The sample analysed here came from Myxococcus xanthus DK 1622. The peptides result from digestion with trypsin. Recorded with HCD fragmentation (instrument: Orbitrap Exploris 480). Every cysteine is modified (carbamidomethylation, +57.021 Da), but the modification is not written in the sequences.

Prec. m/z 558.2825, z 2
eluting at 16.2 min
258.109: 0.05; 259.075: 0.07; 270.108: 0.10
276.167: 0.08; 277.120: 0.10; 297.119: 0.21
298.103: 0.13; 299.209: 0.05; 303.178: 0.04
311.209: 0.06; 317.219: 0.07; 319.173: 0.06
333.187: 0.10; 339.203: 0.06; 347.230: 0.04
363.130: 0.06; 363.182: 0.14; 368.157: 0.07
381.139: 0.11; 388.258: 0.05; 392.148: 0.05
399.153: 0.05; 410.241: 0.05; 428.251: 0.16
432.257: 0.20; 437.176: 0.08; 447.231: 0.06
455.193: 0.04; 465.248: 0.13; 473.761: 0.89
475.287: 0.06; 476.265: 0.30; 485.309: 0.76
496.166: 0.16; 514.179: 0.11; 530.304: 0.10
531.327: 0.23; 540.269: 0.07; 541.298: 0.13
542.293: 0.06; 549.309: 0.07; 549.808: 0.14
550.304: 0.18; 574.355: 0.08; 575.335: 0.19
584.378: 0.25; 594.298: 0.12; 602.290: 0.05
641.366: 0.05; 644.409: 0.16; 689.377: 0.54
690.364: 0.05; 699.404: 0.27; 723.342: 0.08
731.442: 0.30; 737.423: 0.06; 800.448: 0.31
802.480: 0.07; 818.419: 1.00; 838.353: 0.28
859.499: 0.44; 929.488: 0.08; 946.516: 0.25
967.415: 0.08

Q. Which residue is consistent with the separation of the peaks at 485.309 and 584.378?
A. The gap comes to 99.069. The residue that fits is valine (V), residue mass 99.068.

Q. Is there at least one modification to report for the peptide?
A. No, there is none to report.

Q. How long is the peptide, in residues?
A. Residue count: 11.

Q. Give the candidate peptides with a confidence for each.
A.
- EGETDVPAGLK: very high, 99%

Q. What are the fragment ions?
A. 298.10 (b3-H2O); 317.22 (y3); 339.20 (PAGL internal); 388.26 (y4); 399.15 (b4-H2O); 465.25 (y9^2); 485.31 (y5); 514.18 (b5-H2O); 584.38 (y6); 699.40 (y7); 800.45 (y8); 838.35 (b9-H2O); 929.49 (y9)
Apparently also in the isolation window: GLKENVIMGR [z=2] - 299.21 (b3); 363.18 (y3); 428.25 (b4); 476.27 (y4); 542.29 (b5); 575.34 (y5); 641.37 (b6); 689.38 (y6); 818.42 (y7); 946.52 (y8)